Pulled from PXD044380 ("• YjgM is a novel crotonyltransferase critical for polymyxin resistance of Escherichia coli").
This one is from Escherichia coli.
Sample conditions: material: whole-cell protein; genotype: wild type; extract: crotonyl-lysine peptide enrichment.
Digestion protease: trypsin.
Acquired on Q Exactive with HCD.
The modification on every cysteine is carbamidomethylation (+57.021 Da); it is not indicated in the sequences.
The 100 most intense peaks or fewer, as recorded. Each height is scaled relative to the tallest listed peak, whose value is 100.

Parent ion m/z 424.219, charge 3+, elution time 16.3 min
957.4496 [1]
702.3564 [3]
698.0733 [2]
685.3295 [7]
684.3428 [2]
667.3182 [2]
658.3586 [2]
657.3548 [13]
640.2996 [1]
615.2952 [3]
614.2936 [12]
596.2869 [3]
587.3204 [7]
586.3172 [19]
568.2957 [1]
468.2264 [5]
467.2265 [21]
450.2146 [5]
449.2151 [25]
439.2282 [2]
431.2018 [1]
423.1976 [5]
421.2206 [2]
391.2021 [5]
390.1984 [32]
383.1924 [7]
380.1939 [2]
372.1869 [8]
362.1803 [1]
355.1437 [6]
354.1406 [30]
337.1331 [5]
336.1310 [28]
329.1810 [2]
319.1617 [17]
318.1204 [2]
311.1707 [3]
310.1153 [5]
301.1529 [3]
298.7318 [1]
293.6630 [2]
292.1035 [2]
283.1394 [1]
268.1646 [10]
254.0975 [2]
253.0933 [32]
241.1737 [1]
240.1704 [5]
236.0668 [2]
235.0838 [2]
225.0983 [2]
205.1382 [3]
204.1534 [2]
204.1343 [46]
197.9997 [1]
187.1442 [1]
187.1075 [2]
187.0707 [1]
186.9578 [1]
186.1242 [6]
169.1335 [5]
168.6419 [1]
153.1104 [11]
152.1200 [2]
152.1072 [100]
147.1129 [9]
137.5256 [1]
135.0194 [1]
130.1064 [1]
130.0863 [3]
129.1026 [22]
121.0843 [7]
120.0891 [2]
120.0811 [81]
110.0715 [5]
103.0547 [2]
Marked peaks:
y1 +K	147.1129
y2 +G	204.1343
y3 +D	319.1617
y4 +A	390.1984
y5 +K[Crotonyl]	586.3172
y5²⁺	293.6630
y6 +A	657.3548
y6²⁺	329.1810
b2 +DH	253.0933
b3 +T	354.1406
b4 +L	467.2265
b5 +F	614.2936
b6 +A	685.3295
y1-H2O	129.1026
y1-NH3	130.0863
y2-H2O	186.1242
y2-NH3	187.1075
y3-H2O	301.1529
y4-H2O	372.1869
b2-H2O	235.0838
b3-H2O	336.1310
b4-H2O	449.2151
b5-H2O	596.2869
b6-H2O	667.3182
a2	225.0983
a4	439.2282
internal-AD	187.0707
internal-AK[Crotonyl]-CO	240.1704
internal-AK[Crotonyl]	268.1646
internal-K[Crotonyl]AD	383.1924
imm(H)	110.0715
imm(F)	120.0811
imm(F) M+1	121.0843
y1-H2O M+1	130.1064
y2 M+1	205.1382
internal-AK[Crotonyl]-CO M+1	241.1737
b2 M+1	254.0975
b3-H2O M+1	337.1331
b3 M+1	355.1437
y4 M+1	391.2021
b4-H2O M+1	450.2146
b4 M+1	468.2264
y5 M+1	587.3204
b5 M+1	615.2952
y6 M+1	658.3586
Putative IDs:
1) DHTLFAK[Crotonyl]ADGK: 0.99
PTMs: crotonylation on K7
Elemental formula: C57H87N15O18
Theoretical neutral mass: 1269.6354 Da
Explained intensity: 75%
Backbone bonds with an ion: 9 of 10
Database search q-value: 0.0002
Organism: Escherichia coli